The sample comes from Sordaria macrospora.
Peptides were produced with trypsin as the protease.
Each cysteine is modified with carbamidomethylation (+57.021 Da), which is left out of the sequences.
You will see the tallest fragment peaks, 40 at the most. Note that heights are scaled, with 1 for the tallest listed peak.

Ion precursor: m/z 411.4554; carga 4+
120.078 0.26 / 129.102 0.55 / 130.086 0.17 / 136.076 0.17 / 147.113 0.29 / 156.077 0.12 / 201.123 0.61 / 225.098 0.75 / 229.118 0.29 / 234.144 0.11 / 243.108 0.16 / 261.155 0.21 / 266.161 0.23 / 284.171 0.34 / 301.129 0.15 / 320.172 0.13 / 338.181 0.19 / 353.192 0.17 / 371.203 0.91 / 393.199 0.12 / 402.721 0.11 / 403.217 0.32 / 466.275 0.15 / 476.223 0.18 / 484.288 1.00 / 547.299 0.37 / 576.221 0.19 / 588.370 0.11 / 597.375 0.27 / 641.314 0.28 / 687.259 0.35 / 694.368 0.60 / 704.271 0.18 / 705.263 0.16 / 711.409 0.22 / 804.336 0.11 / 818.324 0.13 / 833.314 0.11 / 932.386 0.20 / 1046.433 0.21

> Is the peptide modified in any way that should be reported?
Yes, namely oxidation on M5.

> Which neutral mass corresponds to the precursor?
1641.792 Da, found by subtracting 1.00728 from the m/z and multiplying the difference by 4.

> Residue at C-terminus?
Lysine [K].

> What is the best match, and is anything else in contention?
VEYHM(ox)QQNLLSHK, confident

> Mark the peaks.
ion	m/z
y1	147.113
y2	284.171
y3	371.203
y4	484.288
y5	597.375
y6	711.409
b2	229.118
b6	804.336
b7	932.386
b8	1046.433
y1-H2O	129.102
y1-NH3	130.086
y2-H2O	266.161
y3-H2O	353.192
y4-H2O	466.275
a2	201.123
SH internal	225.098
QN internal	243.108
YH internal	301.129
LSH-H2O internal	320.172
LSH internal	338.181
YHM(ox)Q internal	576.221
immonium Y	136.076